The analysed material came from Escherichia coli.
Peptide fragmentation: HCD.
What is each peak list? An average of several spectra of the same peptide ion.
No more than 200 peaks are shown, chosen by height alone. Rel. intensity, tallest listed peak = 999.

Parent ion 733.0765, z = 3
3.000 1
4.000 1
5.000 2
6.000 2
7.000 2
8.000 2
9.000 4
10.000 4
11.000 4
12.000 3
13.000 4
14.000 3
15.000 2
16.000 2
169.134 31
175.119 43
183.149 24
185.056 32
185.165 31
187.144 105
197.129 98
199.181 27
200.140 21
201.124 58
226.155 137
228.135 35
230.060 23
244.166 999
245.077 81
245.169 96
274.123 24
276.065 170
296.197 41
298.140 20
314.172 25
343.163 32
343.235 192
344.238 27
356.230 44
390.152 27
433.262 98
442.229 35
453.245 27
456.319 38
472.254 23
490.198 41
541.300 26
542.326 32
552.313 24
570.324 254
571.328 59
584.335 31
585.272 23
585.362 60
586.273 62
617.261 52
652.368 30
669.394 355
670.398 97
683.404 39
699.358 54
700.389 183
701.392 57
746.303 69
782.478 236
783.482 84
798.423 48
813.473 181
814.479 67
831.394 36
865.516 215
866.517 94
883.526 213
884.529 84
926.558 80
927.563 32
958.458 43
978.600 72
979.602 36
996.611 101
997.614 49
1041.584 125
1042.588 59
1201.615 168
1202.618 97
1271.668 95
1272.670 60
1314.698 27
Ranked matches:
#1 KNIDVVLTIC[Carbamidomethyl]DLLDEIVPK (prob. 99%)
Chemical formula: C98H169N23O31S
Theoretical neutral mass: 2196.2076 Da
Bonds covered: 14 of 18
Protein match: dTDP-glucose 4,6-dehydratase 1 (rfbB, P37759)
Location: 265-283
Matched peaks:
  169.134 int(VP-CO)
  197.129 int(VP)
  200.140 int(NI-CO)
  226.155 y2-H2O
  228.135 int(NI)
  244.166 y2
  245.077 int(DE)
  245.169 y2 M+1
  274.123 int(IC[Carbamidomethyl])
  276.065 int(C[Carbamidomethyl]D)
  314.172 int(DVV)
  343.163 int(NID)
  343.235 y3
  344.238 y3 M+1
  356.230 b3
  433.262 b8-H2O++
  442.229 int(NIDV)
  453.245 b4-H2O
  456.319 y4
  490.198 int(TIC[Carbamidomethyl]D)
  542.326 a5
  552.313 b5-H2O
  570.324 b5
  571.328 b5 M+1
  585.362 y5
  652.368 b6-NH3
  669.394 b6
  670.398 b6 M+1
  700.389 y6
  701.392 y6 M+1
  782.478 b7
  783.482 b7 M+1
  798.423 b14-NH3++
  813.473 y7
  814.479 y7 M+1
  865.516 b8-H2O
  866.517 b8-H2O M+1
  883.526 b8
  884.529 b8 M+1
  926.558 y8
  927.563 y8 M+1
  978.600 b9-H2O
  979.602 b9-H2O M+1
  996.611 b9
  997.614 b9 M+1
  1041.584 y9
  1042.588 y9 M+1
  1201.615 y10
  1202.618 y10 M+1
  1271.668 b11
  1272.670 b11 M+1
  1314.698 y11